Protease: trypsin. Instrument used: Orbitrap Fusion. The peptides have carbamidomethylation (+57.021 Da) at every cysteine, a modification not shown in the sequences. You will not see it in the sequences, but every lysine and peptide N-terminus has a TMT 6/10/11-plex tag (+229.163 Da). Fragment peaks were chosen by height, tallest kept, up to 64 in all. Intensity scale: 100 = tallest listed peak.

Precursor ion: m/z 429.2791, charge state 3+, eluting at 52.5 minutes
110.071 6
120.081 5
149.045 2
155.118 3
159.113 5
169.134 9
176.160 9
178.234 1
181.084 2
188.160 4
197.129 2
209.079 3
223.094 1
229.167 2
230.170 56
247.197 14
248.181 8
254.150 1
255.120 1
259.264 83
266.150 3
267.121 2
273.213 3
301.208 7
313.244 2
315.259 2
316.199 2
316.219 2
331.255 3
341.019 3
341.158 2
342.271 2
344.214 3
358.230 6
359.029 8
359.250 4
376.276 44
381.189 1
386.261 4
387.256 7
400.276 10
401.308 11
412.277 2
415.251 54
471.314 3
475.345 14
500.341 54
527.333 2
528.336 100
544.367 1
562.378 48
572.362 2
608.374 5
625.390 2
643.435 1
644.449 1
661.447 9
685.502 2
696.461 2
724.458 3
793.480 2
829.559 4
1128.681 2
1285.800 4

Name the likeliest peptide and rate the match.
AGGLPVSVK (very high, 99%)

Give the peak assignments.
- 169.13: int. PV-28
- 197.13: int. PV
- 230.17: tag ion
- 273.21: a1
- 301.21: b1
- 358.23: b2
- 359.25: y1-17
- 376.28: y1
- 387.26: a3
- 415.25: b3
- 475.35: y2
- 500.34: a4
- 528.34: b4
- 544.37: y3-18
- 562.38: y3
- 625.39: b5
- 643.44: y4-18
- 661.45: y4
- 696.46: a6
- 724.46: b6
- 793.48: b7-18

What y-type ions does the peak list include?
y1, y2, y3 and y4.

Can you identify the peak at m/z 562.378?
The ion at m/z 562.378 is y3, corresponding to the last 3 residues (SVK), charge 1+.

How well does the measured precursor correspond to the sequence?
The theoretical m/z is 429.2796, which gives an error of -1.3 ppm.

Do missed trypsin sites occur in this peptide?
The peptide contains none.